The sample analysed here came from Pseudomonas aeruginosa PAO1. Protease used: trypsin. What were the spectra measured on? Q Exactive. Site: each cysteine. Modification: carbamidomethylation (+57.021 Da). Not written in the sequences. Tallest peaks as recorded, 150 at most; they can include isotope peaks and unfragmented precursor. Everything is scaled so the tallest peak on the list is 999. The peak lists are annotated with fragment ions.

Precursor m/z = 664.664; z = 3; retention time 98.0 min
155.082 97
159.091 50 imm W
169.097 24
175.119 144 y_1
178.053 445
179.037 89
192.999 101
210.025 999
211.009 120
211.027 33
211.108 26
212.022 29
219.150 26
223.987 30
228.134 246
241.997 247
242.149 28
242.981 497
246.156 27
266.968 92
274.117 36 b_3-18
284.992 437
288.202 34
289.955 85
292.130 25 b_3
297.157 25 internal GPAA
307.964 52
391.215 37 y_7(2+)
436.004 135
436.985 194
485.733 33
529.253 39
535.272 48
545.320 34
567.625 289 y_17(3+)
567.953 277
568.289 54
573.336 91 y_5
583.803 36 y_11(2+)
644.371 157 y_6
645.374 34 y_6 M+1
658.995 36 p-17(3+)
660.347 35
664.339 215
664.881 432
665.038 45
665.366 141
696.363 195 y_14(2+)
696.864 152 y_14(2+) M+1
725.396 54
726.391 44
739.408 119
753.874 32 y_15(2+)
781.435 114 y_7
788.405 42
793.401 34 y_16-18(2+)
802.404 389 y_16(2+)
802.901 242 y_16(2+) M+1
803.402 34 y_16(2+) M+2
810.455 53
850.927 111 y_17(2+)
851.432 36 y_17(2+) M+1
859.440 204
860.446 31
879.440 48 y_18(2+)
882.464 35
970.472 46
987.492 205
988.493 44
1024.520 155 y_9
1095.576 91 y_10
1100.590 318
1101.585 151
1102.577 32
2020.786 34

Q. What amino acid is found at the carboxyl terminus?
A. Arginine (R).

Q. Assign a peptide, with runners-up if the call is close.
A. {"FSGPPDGPAAAGWHAAEVVR": "99%"}